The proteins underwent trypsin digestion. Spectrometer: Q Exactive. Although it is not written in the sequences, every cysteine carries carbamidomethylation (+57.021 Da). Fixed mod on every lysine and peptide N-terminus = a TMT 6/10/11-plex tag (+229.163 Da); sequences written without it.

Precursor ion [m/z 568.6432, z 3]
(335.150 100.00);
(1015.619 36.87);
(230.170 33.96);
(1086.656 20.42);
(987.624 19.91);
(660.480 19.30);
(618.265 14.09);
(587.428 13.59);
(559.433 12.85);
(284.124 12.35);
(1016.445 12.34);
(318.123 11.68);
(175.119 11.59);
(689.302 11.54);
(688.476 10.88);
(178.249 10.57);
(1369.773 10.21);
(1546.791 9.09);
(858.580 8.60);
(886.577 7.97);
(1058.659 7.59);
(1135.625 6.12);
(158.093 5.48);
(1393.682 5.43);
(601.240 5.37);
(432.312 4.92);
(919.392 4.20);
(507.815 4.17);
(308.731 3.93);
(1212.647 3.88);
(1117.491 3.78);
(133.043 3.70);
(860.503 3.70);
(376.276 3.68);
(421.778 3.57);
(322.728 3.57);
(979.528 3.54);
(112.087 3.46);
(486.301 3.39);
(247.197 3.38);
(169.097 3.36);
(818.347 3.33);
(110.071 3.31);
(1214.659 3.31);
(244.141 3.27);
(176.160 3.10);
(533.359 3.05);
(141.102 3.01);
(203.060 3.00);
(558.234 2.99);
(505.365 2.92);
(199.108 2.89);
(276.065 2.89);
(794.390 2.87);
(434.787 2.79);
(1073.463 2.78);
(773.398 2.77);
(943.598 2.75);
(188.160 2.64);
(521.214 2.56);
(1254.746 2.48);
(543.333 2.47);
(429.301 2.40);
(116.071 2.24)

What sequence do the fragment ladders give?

At charge 3+, a precursor m/z of 568.6432 gives a neutral mass of 1702.908 Da.

y series read C-terminus first; origin at water plus a proton (19.018):
y1 175.119: +156.101 = R
y2 335.150: +160.031 = C(+57.02)
y 521.214: +186.064 = a gap that fits W, or A + D, or E + G (order open)
y 618.265: +97.051 = P
y 689.302: +71.037 = A
y 818.347: +129.045 = E
y 919.392: +101.045 = T
y 1016.445: +97.053 = P
y 1117.491: +101.046 = T
Whole peptide (MH+) minus the last y ion: 586.42 = K(+229.16) with the terminal +229.16

b ladder (N-terminus first), start = proton (1.007):
b1 587.428: +586.421 = K(+229.16) with the terminal +229.16
b2 688.476: +101.048 = T
b4 886.577: +198.101 = a gap that fits P + T (order open)
b5 1015.619: +129.042 = E
b6 1086.656: +71.037 = A
b8 1254.746: +168.090 = a gap that fits A + P (order open)
b9 1369.773: +115.027 = D
MH+ - H2O - last b ion: 316.13 = a gap that fits C(+57.02) + R (order open)

The complement of y 521.214 lies 71.04 from b 1254.746: A

The matched sequence, KTPTEAPADCR, has a theoretical mass of 1702.908 Da.

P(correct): 0.99
Fragment assignments: y1 +R 175.12 | y2 +C 335.15 | y4 +AD 521.21 | y5 +P 618.27 | y6 +A 689.30 | y7 +E 818.35 | y8 +T 919.39 | y9 +P 1016.45 | y10 +T 1117.49 | b1 +K 587.43 | b2 +T 688.48 | b4 +PT 886.58 | b5 +E 1015.62 | b6 +A 1086.66 | b8 +PA 1254.75 | b9 +D 1369.77 | y1-NH3 158.09 | y2-NH3 318.12 | y5-NH3 601.24 | b4-H2O 2+ 434.79 | a1 559.43 | a2 660.48 | a4 858.58 | a5 987.62 | a6 1058.66 | int AP-CO 141.10 | int AP 169.10 | int TP 199.11 | int DC 276.07 | int PAD 284.12 | imm(R-NH3) 112.09 | imm(C(cam)) 133.04 | intact tag 230.17